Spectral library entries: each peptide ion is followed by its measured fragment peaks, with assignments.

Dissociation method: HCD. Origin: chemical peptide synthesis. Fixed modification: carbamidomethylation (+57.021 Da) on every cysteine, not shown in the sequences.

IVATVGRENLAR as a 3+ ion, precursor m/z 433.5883
141.066 4
159.076 4
175.119 3 [y1]
185.165 18 [a2]
187.071 7
200.636 1
213.159 7 [b2]
244.092 2 [EN internal]
313.720 1
315.129 1
341.108 1
365.536 7
369.236 1
371.539 2
378.241 2
400.266 13
404.206 2
408.227 2 [y7++]
421.882 1
435.755 2
457.761 3 [y8++]
464.266 5
470.151 2
492.776 24
508.285 9 [y9++]
513.350 5
534.798 4 [y10-H2O++]
543.803 100 [y10++]
547.800 7
548.293 18
556.806 7
583.235 1
584.333 1 [y11-H2O++]
593.338 23 [y11++]
596.800 5
614.319 4
626.434 2
984.546 1
How sure: confident, 99%

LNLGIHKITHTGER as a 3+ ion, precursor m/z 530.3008
129.102 11
147.112 8
175.118 7 [y1]
201.099 4
201.123 4
211.106 7 [b2-NH3]
228.134 41 [b2]
233.129 7
261.124 6
300.148 7 [y5++]
341.216 9 [b3]
350.674 6 [y6++]
359.181 11
445.168 9
454.593 26 [y12+++]
462.232 8 [y4]
471.260 6 [y8++]
473.246 6
491.597 6
492.608 22 [y13+++]
495.808 4 [b9++]
496.596 7
498.938 4
508.284 36
508.946 8
510.939 13
512.239 5
514.248 4
518.628 10
518.950 6
520.777 14
521.268 19
521.758 16
522.745 5
523.248 6
523.606 26
523.745 7
523.939 49
524.302 71 [precursor-H2O+++]
524.633 100 [precursor-NH3+++]
525.294 14
526.257 5
539.790 22 [y9++]
540.299 11
564.337 8 [b10++]
578.323 11
580.290 6
596.330 10 [y10++]
599.289 6 [y5]
614.321 10
624.843 67 [y11++]
628.838 4
629.341 5
663.856 14
664.367 11
681.386 61 [y12++]
682.365 9
685.840 4
694.351 6
700.328 5 [y6]
717.354 10
730.364 10
738.408 28 [y13++]
743.888 17
How sure: confident, 99%

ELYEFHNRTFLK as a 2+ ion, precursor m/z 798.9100
129.102 2 [y1-H2O]
147.112 3 [y1]
243.133 2 [b2]
260.195 3 [y2]
293.111 2 [YE internal]
407.266 3 [y3]
502.372 1
508.313 2 [y4]
531.796 2 [y8++]
535.241 3 [b4]
596.313 3 [y9++]
626.273 2
628.368 2
649.268 1
655.326 2
660.325 1 [b10-H2O++]
660.812 1 [b10-NH3++]
664.419 3 [y5]
667.277 2
669.314 9 [b10++]
677.843 9 [y10++]
698.325 7
711.868 3
716.857 3 [b11-H2O++]
725.859 25 [b11++]
734.397 8 [y11++]
734.867 15
754.422 2
761.857 2
766.372 2
767.371 4
768.390 2
768.917 2
770.362 27
776.396 2
776.893 3
777.064 2
778.468 6 [y6]
780.361 4
780.898 4
781.372 7
787.413 2
789.382 8
789.906 100 [precursor-H2O++]
792.675 2
793.395 2
794.372 2
819.367 3 [b6]
894.881 2
915.515 4 [y7]
916.530 2
964.287 2
988.708 1
1013.300 1
1062.578 5 [y8]
1081.869 1
1089.522 3 [b8]
1190.580 2 [b9]
1191.608 2 [y9]
1330.371 1
1337.666 2 [y10-NH3]
1338.653 3
1344.446 2
1450.696 2 [b11]
How sure: confident, 99%